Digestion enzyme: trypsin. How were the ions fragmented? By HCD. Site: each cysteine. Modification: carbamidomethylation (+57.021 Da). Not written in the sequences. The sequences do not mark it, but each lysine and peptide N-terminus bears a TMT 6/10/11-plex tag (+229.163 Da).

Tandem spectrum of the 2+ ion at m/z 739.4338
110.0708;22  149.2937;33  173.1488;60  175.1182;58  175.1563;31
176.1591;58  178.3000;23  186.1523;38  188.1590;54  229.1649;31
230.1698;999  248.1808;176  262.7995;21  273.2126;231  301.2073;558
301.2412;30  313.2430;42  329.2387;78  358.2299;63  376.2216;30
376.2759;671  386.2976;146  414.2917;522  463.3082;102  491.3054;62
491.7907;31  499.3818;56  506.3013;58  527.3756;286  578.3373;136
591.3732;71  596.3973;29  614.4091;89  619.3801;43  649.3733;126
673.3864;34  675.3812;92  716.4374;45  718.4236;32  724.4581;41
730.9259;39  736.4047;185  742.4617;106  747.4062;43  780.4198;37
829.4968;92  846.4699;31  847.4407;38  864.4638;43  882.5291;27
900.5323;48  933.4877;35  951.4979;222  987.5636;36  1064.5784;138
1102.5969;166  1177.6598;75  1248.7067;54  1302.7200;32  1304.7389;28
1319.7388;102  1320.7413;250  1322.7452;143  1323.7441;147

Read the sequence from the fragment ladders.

The precursor, m/z 739.4338 with charge state 2+, has neutral mass 1476.853 Da.

y fragments, read from the C-terminus, starting with one water and one proton (19.018):
y1 376.2759: +357.2581 = K(+229.16)
y2 491.3054: +115.0295 = D
y3 578.3373: +87.0319 = S
y4 649.3733: +71.0360 = A
y5 736.4047: +87.0314 = S
y6 864.4638: +128.0591 = Q
y7 951.4979: +87.0341 = S
y8 1064.5784: +113.0805 = L/I
y9 1177.6598: +113.0814 = L/I
Difference between MH+ and the last y ion: 300.20 = A with the terminal +229.16

b fragments, read from the N-terminus, starting with one proton (1.007):
b1 301.2073: +300.2000 = A with the terminal +229.16
b2 414.2917: +113.0844 = L/I
b3 527.3756: +113.0839 = L/I
b4 614.4091: +87.0335 = S
b5 742.4617: +128.0526 = Q
b6 829.4968: +87.0351 = S
b7 900.5323: +71.0355 = A
b8 987.5636: +87.0313 = S
b9 1102.5969: +115.0333 = D
MH+ less water exceeds the last b ion by 357.25, corresponding to K(+229.16)

Matched peptide: ALLSQSASDK. Calculated mass: 1476.855 Da. Note that the steps do not separate L from I.

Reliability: 99%
Peaks accounted for:
230.17 cleaved tag
273.21 a1
301.21 b1
376.28 y1
386.30 a2
414.29 b2
491.31 y2
499.38 a3
527.38 b3
578.34 y3
596.40 b4-18
614.41 b4
649.37 y4
724.46 b5-18
730.93 p-17^2
736.40 y5
742.46 b5
829.50 b6
847.44 y6-17
864.46 y6
882.53 b7-18
900.53 b7
933.49 y7-18
951.50 y7
987.56 b8
1064.58 y8
1102.60 b9
1177.66 y9